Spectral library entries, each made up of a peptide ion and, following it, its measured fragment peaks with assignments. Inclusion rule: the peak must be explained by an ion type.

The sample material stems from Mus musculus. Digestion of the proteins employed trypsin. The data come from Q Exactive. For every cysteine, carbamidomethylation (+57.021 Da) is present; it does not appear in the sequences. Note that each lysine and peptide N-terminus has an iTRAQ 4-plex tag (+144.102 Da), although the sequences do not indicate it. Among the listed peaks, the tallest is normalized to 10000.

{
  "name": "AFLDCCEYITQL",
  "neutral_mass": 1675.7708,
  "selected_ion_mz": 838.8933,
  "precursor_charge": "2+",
  "mz_array": [101.071, 102.055, 120.081, 132.102, 133.043, 136.076, 145.109, 197.128, 212.104, 215.139, 216.146, 230.113, 242.149, 243.134, 290.081, 335.219, 344.182, 361.209, 363.215, 448.305, 476.298, 591.326, 723.360, 751.358, 883.390, 911.388, 1012.437, 1040.429, 1203.491],
  "intensity_array": [841, 1016, 1642, 1155, 1216, 9746, 2031, 2131, 753, 1126, 2192, 5024, 5107, 3286, 1500, 706, 1302, 980, 3521, 1774, 4307, 10000, 1514, 4302, 1741, 2107, 2118, 7485, 2006],
  "assignment": ["Q immonium", "E immonium", "F immonium", "y1", "C(cam) immonium", "Y immonium", "cleaved tag", "internal IT-H2O", "internal TQ-H2O", "internal IT", "b1", "internal TQ", "y2-H2O", "y2-NH3", "internal CE", "a2", "y3-NH3", "y3", "b2", "a3", "b3", "b4", "a5", "b5", "a6", "b6", "a7", "b7", "b8"]
}
Probability correct: 99%

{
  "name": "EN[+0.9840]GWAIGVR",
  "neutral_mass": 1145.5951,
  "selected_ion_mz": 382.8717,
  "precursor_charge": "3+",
  "mz_array": [102.055, 112.087, 145.108, 158.092, 159.092, 175.119, 246.156, 257.161, 274.152, 274.188, 314.182, 331.208, 389.178, 427.265, 444.293, 446.200, 515.331, 604.284, 632.280],
  "intensity_array": [598, 703, 2937, 3895, 6976, 8311, 1912, 751, 3665, 732, 1871, 10000, 3379, 727, 4923, 3266, 2645, 3485, 1642],
  "assignment": ["E immonium", "R-NH3 immonium", "cleaved tag", "y1-NH3", "W immonium", "y1", "a1", "y2-NH3", "b1", "y2", "y3-NH3", "y3", "b2", "y4-NH3", "y4", "b3", "y5", "a4", "b4"]
}
Probability correct: 99%

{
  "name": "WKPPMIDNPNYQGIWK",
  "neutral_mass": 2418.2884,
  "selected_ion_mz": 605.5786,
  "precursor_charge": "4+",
  "mz_array": [101.071, 136.076, 145.108, 159.092, 212.103, 230.638, 291.215, 292.129, 375.166, 460.267, 464.770, 477.295, 521.313, 554.265, 578.826, 590.380, 603.388, 627.335, 635.847, 647.401, 668.309, 684.375, 732.883, 741.395, 758.433, 775.460, 928.535, 1156.645, 1270.689],
  "intensity_array": [513, 6265, 2474, 1807, 2235, 899, 10000, 525, 800, 939, 3193, 9844, 1260, 878, 5654, 702, 2769, 1497, 7329, 4519, 1360, 690, 649, 1046, 1091, 533, 1013, 732, 941],
  "assignment": ["Q immonium", "Y immonium", "cleaved tag", "W immonium", "internal NP", "y2-NH3^2", "y1", "internal YQ", "internal PNY", "y2-NH3", "b5^2", "y2", "b6^2", "internal PPMID", "b7^2", "y3", "b2", "b8-NH3^2", "b8^2", "y4", "internal PPMIDN", "b9^2", "b10-NH3^2", "b10^2", "y5-NH3", "y5", "b5", "b7", "b8"]
}
Probability correct: 99%

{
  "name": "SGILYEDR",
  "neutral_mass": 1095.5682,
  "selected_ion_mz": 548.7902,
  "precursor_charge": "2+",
  "mz_array": [112.087, 136.076, 145.109, 158.092, 175.119, 204.146, 232.141, 273.119, 277.155, 289.163, 290.146, 293.113, 374.251, 402.247, 419.189, 487.336, 515.331, 565.223, 582.252, 678.394, 695.336, 807.437, 808.426, 865.441, 922.466],
  "intensity_array": [538, 2740, 4254, 1607, 10000, 1273, 1351, 1302, 496, 1836, 3990, 644, 3157, 4689, 508, 522, 3263, 737, 1445, 929, 3182, 598, 592, 3451, 708],
  "assignment": ["R-NH3 immonium", "Y immonium", "cleaved tag", "y1-NH3", "y1", "a1", "b1", "y2-NH3", "internal LY", "b2", "y2", "internal YE", "a3", "b3", "y3", "a4", "b4", "y4-NH3", "y4", "b5", "y5", "b6", "y6", "y7", "b7"]
}
Probability correct: 99%

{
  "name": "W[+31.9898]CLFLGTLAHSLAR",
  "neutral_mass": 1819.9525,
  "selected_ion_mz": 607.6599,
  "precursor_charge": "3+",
  "mz_array": [110.071, 120.081, 145.108, 159.091, 175.119, 187.144, 209.103, 215.139, 229.129, 254.149, 272.160, 283.163, 292.168, 296.135, 327.688, 338.183, 359.239, 363.179, 409.219, 446.272, 495.216, 523.210, 565.319, 583.331, 636.294, 654.369, 755.364, 767.453, 783.363, 868.499, 896.449, 907.514, 908.502, 925.522, 953.469, 1036.508, 1038.607, 1054.517],
  "intensity_array": [2988, 4832, 1218, 888, 3191, 690, 1017, 581, 559, 815, 533, 1272, 2964, 798, 1073, 590, 1220, 560, 737, 5493, 515, 4368, 830, 6528, 8901, 5894, 1930, 2413, 10000, 900, 1804, 538, 751, 4041, 2139, 1389, 1087, 978],
  "assignment": ["H immonium", "F immonium", "cleaved tag", "W immonium", "y1", "internal TL-CO", "internal AH", "internal TL", "y2-NH3", "internal LGT-H2O", "internal LGT", "y5-H2O^2", "y5^2", "internal AHS", "y6^2", "internal HSL", "y3", "b1", "internal LAHS", "y4", "a2", "b2", "y5-H2O", "y5", "b3", "y6", "a4", "y7", "b4", "y8", "b5", "y9-H2O", "y9-NH3", "y9", "b6", "b7-H2O", "y10", "b7"]
}
Probability correct: 90%

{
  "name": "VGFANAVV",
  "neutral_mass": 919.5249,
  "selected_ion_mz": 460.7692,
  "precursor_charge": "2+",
  "mz_array": [118.086, 120.081, 145.108, 186.087, 216.182, 217.155, 244.178, 301.199, 420.273, 448.268, 491.310, 519.305, 605.353, 633.348, 676.390, 686.373, 704.385],
  "intensity_array": [612, 225, 439, 240, 257, 491, 540, 249, 1096, 2822, 215, 3020, 774, 10000, 1002, 123, 3286],
  "assignment": ["y1", "F immonium", "cleaved tag", "internal AN", "a1", "y2", "b1", "b2", "a3", "b3", "a4", "b4", "a5", "b5", "a6", "b6-H2O", "b6"]
}
Probability correct: 99%